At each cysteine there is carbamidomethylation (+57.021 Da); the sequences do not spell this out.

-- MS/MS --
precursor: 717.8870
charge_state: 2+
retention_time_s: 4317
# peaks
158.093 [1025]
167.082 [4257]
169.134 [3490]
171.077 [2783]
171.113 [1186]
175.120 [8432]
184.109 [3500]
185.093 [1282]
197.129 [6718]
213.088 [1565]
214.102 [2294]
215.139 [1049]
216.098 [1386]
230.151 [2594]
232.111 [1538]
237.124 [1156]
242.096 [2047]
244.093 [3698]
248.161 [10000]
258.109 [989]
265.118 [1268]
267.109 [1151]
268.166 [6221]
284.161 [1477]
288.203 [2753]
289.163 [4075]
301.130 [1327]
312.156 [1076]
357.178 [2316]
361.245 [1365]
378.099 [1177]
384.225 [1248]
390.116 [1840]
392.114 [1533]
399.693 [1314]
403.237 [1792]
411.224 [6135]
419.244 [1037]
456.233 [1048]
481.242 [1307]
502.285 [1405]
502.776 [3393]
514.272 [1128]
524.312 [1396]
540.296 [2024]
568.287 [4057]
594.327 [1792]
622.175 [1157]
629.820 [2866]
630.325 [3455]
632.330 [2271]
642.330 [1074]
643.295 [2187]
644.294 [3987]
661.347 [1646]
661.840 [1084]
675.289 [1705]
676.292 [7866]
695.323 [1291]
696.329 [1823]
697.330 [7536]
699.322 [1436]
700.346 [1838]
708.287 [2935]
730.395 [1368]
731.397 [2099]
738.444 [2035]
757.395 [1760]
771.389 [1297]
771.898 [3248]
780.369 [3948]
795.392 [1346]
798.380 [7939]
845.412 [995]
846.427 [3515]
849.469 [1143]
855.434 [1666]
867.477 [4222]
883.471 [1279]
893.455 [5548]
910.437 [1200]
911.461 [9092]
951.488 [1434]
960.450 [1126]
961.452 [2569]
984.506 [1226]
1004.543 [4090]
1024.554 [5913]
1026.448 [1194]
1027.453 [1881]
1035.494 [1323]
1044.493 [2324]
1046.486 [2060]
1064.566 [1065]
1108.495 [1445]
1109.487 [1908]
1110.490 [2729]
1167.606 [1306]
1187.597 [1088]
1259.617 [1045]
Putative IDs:
1. [Delta:H(2)C(2)]-LGAYHETLIYTK (70%)
2. other (30%)
Measured neutral mass: 1433.759 Da
Ions assigned:
- 169.134: a2
- 197.129: b2
- 230.151: y2-H2O
- 248.161: y2
- 268.166: b3
- 399.693: b7²⁺
- 411.224: y3
- 456.233: b8²⁺
- 481.242: int. HETL
- 502.776: y8²⁺
- 524.312: y4
- 540.296: a5
- 568.287: b5
- 697.330: b6
- 738.444: y6
- 780.369: b7-H2O
- 798.380: b7
- 849.469: y7-H2O
- 867.477: y7
- 883.471: a8
- 893.455: b8-H2O
- 911.461: b8
- 1004.543: y8
- 1024.554: b9
- 1167.606: y9
- 1187.597: b10

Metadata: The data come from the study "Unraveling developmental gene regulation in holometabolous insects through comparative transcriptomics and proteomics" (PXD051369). Sample source (organism): Bombyx mori. Proteins were cut into peptides with trypsin. Tandem mass spectra were obtained on Orbitrap Exploris 480 by means of HCD fragmentation.